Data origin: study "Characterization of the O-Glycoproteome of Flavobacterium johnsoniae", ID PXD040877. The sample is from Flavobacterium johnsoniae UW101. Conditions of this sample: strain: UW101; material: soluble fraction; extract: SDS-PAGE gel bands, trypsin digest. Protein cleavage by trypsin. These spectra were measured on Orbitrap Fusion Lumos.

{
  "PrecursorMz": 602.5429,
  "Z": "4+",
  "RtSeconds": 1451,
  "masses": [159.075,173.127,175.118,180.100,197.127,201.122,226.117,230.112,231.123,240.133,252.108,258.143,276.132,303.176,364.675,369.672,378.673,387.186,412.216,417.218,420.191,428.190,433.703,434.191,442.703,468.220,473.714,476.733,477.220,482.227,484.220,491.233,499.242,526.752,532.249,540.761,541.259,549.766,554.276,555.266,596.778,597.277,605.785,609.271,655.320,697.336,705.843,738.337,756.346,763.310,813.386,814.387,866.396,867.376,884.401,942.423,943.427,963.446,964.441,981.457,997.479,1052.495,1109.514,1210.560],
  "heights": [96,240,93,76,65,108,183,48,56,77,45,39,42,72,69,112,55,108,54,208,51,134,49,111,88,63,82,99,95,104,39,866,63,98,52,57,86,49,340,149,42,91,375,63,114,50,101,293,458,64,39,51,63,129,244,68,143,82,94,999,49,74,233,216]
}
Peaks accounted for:
175.118  y1 +R
303.176  y2 +Q
417.218  y3 +N
554.276  y4 +H
981.457  y7 +PQW[Oxidation]
491.233  y7++
1052.495  y8 +A
526.752  y8++
1109.514  y9 +G
555.266  y9++
1210.560  y10 +T
605.785  y10++
655.320  y11++ +V
705.843  y12++ +T
609.271  b5
378.673  b6++ +F
884.401  b7 +Q
442.703  b7++
997.479  b8 +L
499.242  b8++
549.766  b9++ +T
964.441  y7-NH3
596.778  y10-H2O++
597.277  y10-NH3++
697.336  y12-NH3++
477.220  b4-H2O
867.376  b7-NH3
434.191  b7-NH3++
540.761  b9-H2O++
541.259  b9-NH3++
159.075  internal TG
173.127  internal TV-CO
201.122  internal TV
226.117  internal PQ
230.112  internal TGA
240.133  internal VTG-H2O
252.108  internal HN
258.143  internal VTG
276.132  internal FQ
428.190  internal PQW[Oxidation]
Likeliest peptide: NDKHNFQLTVTGAPQW[Oxidation]HNQR, 70% / other, 30%
Precursor neutral mass: 2406.142 Da